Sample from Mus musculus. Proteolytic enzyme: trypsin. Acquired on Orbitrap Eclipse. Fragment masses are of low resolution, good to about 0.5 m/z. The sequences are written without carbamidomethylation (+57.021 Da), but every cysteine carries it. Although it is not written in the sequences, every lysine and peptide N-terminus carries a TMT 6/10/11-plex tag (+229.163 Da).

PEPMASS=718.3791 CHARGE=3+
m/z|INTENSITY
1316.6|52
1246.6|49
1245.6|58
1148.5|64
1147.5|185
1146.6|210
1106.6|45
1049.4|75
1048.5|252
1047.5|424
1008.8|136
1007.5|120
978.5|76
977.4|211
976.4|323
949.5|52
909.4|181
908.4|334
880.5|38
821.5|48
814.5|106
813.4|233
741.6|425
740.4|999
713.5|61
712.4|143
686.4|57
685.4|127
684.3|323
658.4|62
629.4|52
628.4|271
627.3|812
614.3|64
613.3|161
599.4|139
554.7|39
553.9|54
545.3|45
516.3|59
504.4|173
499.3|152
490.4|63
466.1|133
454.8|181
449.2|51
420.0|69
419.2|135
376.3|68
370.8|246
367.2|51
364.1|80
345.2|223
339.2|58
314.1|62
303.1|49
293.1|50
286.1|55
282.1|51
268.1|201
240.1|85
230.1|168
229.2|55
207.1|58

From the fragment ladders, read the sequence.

The precursor ion at m/z 718.3791 carries charge 3+, so its neutral mass is 2152.115 Da.

y ladder, starting at 19.018 for water plus a proton, read from the C-terminus:
y2 303.1: +284.1 = a gap, perhaps F + H, or H + M(+15.99), or Q + R
y3 466.1: +163.0 = Y
y4 613.3: +147.2 = F
y5 684.3: +71.0 = A
y6 813.4: +129.1 = E
y7 976.4: +163.0 = Y
y8 1047.5: +71.1 = A
y9 1146.6: +99.1 = V
y10 1245.6: +99.0 = V
y11 1316.6: +71.0 = A
Between the last y ion and the whole peptide (MH+): 836.5 = residues left unassigned

b ions read from the N-terminal end; the starting point is a proton (1.007):
b1 345.2: +344.2 = D with the terminal +229.16
b3 499.3: +154.1 = a gap, perhaps G + P
b4 627.3: +128.0 = Q
b5 740.4: +113.1 = L/I
b7 908.4: +168.0 = a gap, perhaps A + P
b8 1007.5: +99.1 = V
b9 1106.6: +99.1 = V

From b 740.4, y 1316.6 and the neutral mass: 97.1 = P

From these steps alone: D[gap 154.1]QLPAVVAYEAFY[gap 284.1]. Mass does not tell L from I, so L stands for either.

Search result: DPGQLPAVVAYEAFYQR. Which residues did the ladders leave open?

- PG: calculated 154.074, observed 154.1
- QR: calculated 284.160, observed 284.1
Peptide mass: 2152.116 Da (calculated).

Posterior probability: 99%
Identified fragments: y2-NH3 at 286.1; y2 at 303.1; b1 at 345.2; b5 2+ at 370.8; b6 2+ at 419.2; y3-NH3 at 449.2; b7 2+ at 454.8; y3 at 466.1; b3 at 499.3; b8 2+ at 504.4; b9 2+ at 553.9; a4 at 599.4; y4 at 613.3; b4 at 627.3; b4 isotope at 628.4; y5 at 684.3; y5 isotope at 685.4; b5 at 740.4; y6 at 813.4; y6 isotope at 814.5; a7 at 880.5; b7 at 908.4; b7 isotope at 909.4; y7 at 976.4; y7 isotope at 977.4; b8 at 1007.5; y8 at 1047.5; y8 isotope at 1048.5; b9 at 1106.6; y9 at 1146.6; y9 isotope at 1147.5; y10 at 1245.6; y10 isotope at 1246.6; y11 at 1316.6